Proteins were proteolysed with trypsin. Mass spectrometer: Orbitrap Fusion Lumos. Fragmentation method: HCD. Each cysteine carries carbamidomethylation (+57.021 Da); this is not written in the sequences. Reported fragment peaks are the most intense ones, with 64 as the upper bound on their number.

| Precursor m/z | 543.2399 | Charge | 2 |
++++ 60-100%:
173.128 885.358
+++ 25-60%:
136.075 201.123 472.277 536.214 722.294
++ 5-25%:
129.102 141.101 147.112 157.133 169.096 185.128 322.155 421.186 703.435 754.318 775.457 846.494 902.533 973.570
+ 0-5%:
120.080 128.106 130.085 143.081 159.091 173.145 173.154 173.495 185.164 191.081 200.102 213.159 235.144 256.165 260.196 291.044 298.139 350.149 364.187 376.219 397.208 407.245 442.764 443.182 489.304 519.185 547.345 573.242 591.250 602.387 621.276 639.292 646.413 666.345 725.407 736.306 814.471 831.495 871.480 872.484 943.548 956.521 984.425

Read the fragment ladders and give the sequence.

The precursor at m/z 543.2399 with charge 2+ has a neutral mass of 1084.465 Da.

y ions in order from the C-terminus, measured from water plus a proton (19.018):
y? 421.186: +402.168 = an open gap
y? 536.214: +115.028 = D
y? 722.294: +186.080 = W
y? 885.358: +163.064 = Y
y? 984.425: +99.067 = V
The whole peptide (MH+) lies 101.05 above the last y ion, matching T

Beginning at a proton (1.007), read the b ions from the N-terminus:
b2 201.123: +200.116 = a gap (could be L/I + S, or T + V, in either order)
b3 364.187: +163.064 = Y

Reading, N- to C-terminus: TVYWD[402.168] (unresolved stretches are given as masses).

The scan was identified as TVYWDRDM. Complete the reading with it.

402.168: RDM, 402.169 by calculation
The peptide's calculated mass is 1084.465 Da.

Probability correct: 99%
Fragment assignments:
immonium Y: 136.075
immonium W: 159.091
a2: 173.128
b2: 201.123
internal YW-CO: 322.155
internal YW: 350.149
b3: 364.187
y3: 421.186
y6++: 443.182
y4-NH3: 519.185
y4: 536.214
internal WDRD: 573.242
internal YWDR: 621.276
y5: 722.294
y6: 885.358
y7: 984.425
Probable co-eluting peptide: IAAQTLLGTAK (2+), giving y1 147.112, b2 185.128, b3 256.165, y4 376.219, y5 489.304, y6 602.387, y7 703.435, y8 831.495, y9 902.533, y10 973.570